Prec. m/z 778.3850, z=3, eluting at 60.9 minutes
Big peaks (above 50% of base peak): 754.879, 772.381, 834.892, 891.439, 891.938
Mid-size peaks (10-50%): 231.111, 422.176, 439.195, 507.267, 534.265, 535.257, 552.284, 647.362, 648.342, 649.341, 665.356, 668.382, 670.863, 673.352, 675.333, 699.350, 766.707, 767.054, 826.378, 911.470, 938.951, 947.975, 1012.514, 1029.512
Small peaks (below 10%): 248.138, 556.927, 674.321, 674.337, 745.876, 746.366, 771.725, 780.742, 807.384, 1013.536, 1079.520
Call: QFYILC[Carbamidomethyl]PDNAVTNEIDHKR
Confidence: 0.90
Also possible: none found
PTMs: carbamidomethylation on C6
Chemical formula: C102H157N29O32S
Theoretical neutral mass: 2332.1270 Da
Mass error: +2.6 ppm
Matched intensity: 77%
Backbone bonds with an ion: 8 of 18
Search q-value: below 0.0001
Residues the ladder does not order: Q1-F2, P7-V11, N13-E14, I15-R19
Peaks accounted for: p-H2O³⁺ 772.381; y14²⁺ 834.892; y15²⁺ M+1 891.938; y13²⁺ 754.879; y15²⁺ 891.439; b4-NH3 535.257; y8 1012.514; y17²⁺ 1029.512; y16²⁺ 947.975; b3 439.195; b4-H2O 534.265; y5 668.382; y14-NH3²⁺ 826.378; b5-NH3 648.342; b5 665.356; b3-NH3 422.176; b4 552.284; b5-H2O 647.362; y7 911.470; a2 248.138; y13-H2O²⁺ 745.876; b6-H2O 807.384; y13-NH3²⁺ 746.366

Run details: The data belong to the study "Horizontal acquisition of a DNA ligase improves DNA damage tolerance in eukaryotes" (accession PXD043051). The biological source of the sample is Adineta vaga. Sample conditions: material: whole animal soluble protein extract. The proteins had been digested by trypsin. The data come from timsTOF Pro.